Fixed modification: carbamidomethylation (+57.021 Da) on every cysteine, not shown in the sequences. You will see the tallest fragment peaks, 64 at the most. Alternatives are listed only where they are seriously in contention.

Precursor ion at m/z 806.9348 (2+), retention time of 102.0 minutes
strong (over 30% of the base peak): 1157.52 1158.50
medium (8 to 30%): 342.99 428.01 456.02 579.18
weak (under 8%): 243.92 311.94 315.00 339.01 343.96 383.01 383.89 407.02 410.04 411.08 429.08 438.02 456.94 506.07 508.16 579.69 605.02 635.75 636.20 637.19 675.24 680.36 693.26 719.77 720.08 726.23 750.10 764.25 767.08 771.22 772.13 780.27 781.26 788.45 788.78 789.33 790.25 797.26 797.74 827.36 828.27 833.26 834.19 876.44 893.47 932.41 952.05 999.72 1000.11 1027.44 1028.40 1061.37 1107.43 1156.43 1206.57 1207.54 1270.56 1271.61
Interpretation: AGDVIPQVLDVVMEK, probability 99%
Elemental formula: C71H121N17O23S; Calculated monoisotopic mass: 1611.8542 Da; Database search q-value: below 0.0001
Assigned peaks: 1157.52 y10; 1158.50 y10 M+1; 456.02 b5; 428.01 a5; 579.18 y10^2; 342.99 b4; 315.00 a4; 1270.56 y11; 635.75 y11^2; 833.26 y7; 438.02 b5-18; 780.27 b8; 243.92 b3; 932.41 y8; 720.08 y6; 771.22 y14^2; 407.02 y3; 834.19 y7 M+1; 456.94 b5 M+1; 1271.61 y11 M+1; 781.26 b8 M+1; 1206.57 b12

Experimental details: Sample species: Rhizobium cf. leguminosarum. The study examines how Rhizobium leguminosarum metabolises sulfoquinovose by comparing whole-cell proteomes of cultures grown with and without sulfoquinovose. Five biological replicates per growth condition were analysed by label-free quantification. Sample conditions: material: whole cell lysate; treatment: sulfoquinovose. Peptides were produced with trypsin as the protease. Fragment spectra were generated by CID and measured on LTQ Orbitrap Elite. Fragment masses are of low resolution, good to about 0.5 m/z.